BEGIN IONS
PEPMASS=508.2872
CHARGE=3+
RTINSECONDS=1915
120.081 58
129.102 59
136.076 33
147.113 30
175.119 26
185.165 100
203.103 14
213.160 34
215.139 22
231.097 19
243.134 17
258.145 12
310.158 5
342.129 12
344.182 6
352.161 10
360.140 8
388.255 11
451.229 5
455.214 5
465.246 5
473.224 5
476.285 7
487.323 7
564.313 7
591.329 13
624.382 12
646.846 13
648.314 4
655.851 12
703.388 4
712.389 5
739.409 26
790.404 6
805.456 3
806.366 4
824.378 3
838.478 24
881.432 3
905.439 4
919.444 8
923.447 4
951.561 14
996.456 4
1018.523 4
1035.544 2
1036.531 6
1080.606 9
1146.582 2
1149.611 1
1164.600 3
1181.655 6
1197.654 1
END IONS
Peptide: VLETELVDHVLQK (secure, 99%)
Modified residues: none
Elemental formula: C68H115N17O22
Calculated mass: 1521.8403 Da
Precursor mass error: -0.3 ppm
Intensity explained: 74%
Cleavages seen: 11 of 12
Protein match: eIF-2-alpha kinase GCN2 (EIF2AK4, Q9P2K8)
Position in protein: 1477-1489
Species: Homo sapiens
Observed mass: 1521.840 Da
Peaks accounted for: 129.102 is y1-H2O, 147.113 is y1, 185.165 is a2, 203.103 is internal-ET-CO, 213.160 is b2, 215.139 is internal-LE-CO, 231.097 is internal-ET, 243.134 is internal-LE, 258.145 is y2-NH3, 342.129 is internal-ETE-H2O, 344.182 is internal-LET, 352.161 is internal-VDH, 360.140 is internal-ETE, 388.255 is y3, 451.229 is internal-VDHV, 465.246 is internal-LVDH, 473.224 is internal-LETE, 476.285 is y8 2+, 487.323 is y4, 591.329 is y10 2+, 624.382 is y5, 646.846 is y11-H2O 2+, 655.851 is y11 2+, 703.388 is y12-H2O 2+, 712.389 is y12 2+, 739.409 is y6, 838.478 is y7, 951.561 is y8, 1018.523 is b9-H2O, 1036.531 is b9, 1080.606 is y9, 1181.655 is y10

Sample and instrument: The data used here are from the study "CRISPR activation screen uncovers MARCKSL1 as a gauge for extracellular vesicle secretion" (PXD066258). Biological source: Homo sapiens. The proteins had been digested by trypsin. Fragmented using HCD.